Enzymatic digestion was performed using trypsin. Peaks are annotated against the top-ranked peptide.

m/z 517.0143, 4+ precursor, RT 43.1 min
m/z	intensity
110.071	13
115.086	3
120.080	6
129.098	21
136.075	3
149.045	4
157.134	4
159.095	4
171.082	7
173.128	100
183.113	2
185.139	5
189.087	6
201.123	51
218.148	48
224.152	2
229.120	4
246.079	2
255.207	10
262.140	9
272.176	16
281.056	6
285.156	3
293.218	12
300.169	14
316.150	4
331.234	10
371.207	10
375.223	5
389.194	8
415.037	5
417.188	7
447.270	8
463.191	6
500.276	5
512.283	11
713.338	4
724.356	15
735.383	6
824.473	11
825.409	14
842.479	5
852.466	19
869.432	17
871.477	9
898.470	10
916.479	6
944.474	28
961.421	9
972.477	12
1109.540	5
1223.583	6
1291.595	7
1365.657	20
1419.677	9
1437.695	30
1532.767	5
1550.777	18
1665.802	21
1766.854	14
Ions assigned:
mz,ion
262.140,y2+ +DK
375.223,y3+ +L
512.283,y4+ +H
724.356,y6+ +PD
825.409,y7+ +T
972.477,y8+ +F
1109.540,y9+ +H
1223.583,y10+ +N
1365.657,y12+ +AA
201.123,b2+ +SL
1419.677,y13-NH3+
1532.767,y14-NH3+
183.113,b2-H2O+
173.128,a2+
316.150,int(VTD)
110.071,immonium H
120.080,immonium F
Likeliest peptide: SLVTDLAAANHFTPDHLDK (99%)
Modified residues: none | Elemental formula: C91H141N25O30 | Calculated monoisotopic mass: 2064.0276 Da | Explained intensity: 39% | Bond coverage: 10 of 18 | Measured neutral mass: 2064.028 Da | Residues whose order the peaks leave open: S1-L2, V3-A7, P14-D15, D18-K19